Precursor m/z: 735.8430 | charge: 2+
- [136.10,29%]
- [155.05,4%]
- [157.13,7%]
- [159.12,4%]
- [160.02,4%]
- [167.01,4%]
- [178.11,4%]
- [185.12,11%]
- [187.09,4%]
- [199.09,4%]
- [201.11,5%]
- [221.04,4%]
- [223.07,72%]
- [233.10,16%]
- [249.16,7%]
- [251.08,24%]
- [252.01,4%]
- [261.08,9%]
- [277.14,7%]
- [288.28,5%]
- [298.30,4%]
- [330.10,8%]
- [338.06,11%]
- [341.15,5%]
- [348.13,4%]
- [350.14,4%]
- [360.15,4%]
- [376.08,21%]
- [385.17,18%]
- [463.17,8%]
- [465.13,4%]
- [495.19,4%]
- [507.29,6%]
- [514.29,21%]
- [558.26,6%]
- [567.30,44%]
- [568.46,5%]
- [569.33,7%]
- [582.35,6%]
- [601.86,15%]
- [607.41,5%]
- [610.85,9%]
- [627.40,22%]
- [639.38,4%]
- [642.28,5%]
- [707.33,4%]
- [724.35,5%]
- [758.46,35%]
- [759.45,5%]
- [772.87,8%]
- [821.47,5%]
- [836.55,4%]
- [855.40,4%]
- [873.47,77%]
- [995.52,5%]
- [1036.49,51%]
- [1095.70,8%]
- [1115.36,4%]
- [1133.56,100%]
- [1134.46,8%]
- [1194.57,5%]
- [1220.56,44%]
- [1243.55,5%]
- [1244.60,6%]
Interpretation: SYSPYDMLESIR[Label:13C(6)15N(4)] [99%]
Modifications: a heavy SILAC label on R12
Formula: C58[13C]6H97N11[15N]4O22S
Monoisotopic mass: 1469.6736 Da
Precursor mass error: -1.5 ppm
Bonds covered: 10 of 11
Residues whose order the peaks leave open: S1-Y2
Fragment assignments:
- [136.10,29%] "imm(Y)"
- [155.05,4%] "unknown"
- [157.13,7%] "unknown"
- [159.12,4%] "unknown"
- [160.02,4%] "unknown"
- [167.01,4%] "y1-H2O"
- [178.11,4%] "unknown"
- [185.12,11%] "y1"
- [187.09,4%] "unknown"
- [199.09,4%] "unknown"
- [201.11,5%] "unknown"
- [221.04,4%] "unknown"
- [223.07,72%] "a2"
- [233.10,16%] "b2-H2O"
- [249.16,7%] "unknown"
- [251.08,24%] "b2"
- [252.01,4%] "unknown"
- [261.08,9%] "unknown"
- [277.14,7%] "unknown"
- [288.28,5%] "unknown"
- [298.30,4%] "y2"
- [330.10,8%] "unknown"
- [338.06,11%] "b3"
- [341.15,5%] "unknown"
- [348.13,4%] "unknown"
- [350.14,4%] "unknown"
- [360.15,4%] "unknown"
- [376.08,21%] "unknown"
- [385.17,18%] "y3"
- [463.17,8%] "unknown"
- [465.13,4%] "unknown"
- [495.19,4%] "unknown"
- [507.29,6%] "unknown"
- [514.29,21%] "y4"
- [558.26,6%] "unknown"
- [567.30,44%] "y9(2+)"
- [568.46,5%] "unknown"
- [569.33,7%] "unknown"
- [582.35,6%] "unknown"
- [601.86,15%] "y10-H2O(2+)"
- [607.41,5%] "unknown"
- [610.85,9%] "y10(2+)"
- [627.40,22%] "y5"
- [639.38,4%] "unknown"
- [642.28,5%] "unknown"
- [707.33,4%] "unknown"
- [724.35,5%] "unknown"
- [758.46,35%] "y6"
- [759.45,5%] "y6 M+1"
- [772.87,8%] "unknown"
- [821.47,5%] "unknown"
- [836.55,4%] "unknown"
- [855.40,4%] "y7-H2O"
- [873.47,77%] "y7"
- [995.52,5%] "unknown"
- [1036.49,51%] "y8"
- [1095.70,8%] "unknown"
- [1115.36,4%] "unknown"
- [1133.56,100%] "y9"
- [1134.46,8%] "y9 M+1"
- [1194.57,5%] "unknown"
- [1220.56,44%] "y10"
- [1243.55,5%] "unknown"
- [1244.60,6%] "unknown"

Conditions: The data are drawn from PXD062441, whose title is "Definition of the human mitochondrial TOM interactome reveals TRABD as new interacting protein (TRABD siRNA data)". In terms of species, the sample is from Homo sapiens. SILAC-labelled HEK293 Flp-In T-REx cells, siRNA knockdown for 72 h, equal lysate amounts mixed, urea lysis, reduction/alkylation, tryptic in-solution digestion; Vanquish Neo UHPLC coupled to Orbitrap Ascend Tribrid. Experimental condition: strain: HEK293 Flp-In T-REx; material: whole cell lysate; medium: SILAC DMEM high glucose with 10% dialyzed FBS; time: 72 h after siRNA transfection; silac mix: TRABD siRNA versus non-targeting siRNA. Enzymatic digestion was performed using trypsin. Peptides were fragmented with HCD and the spectra were recorded on Orbitrap Ascend. Fragments were measured at unit resolution, so match them within 0.5 m/z.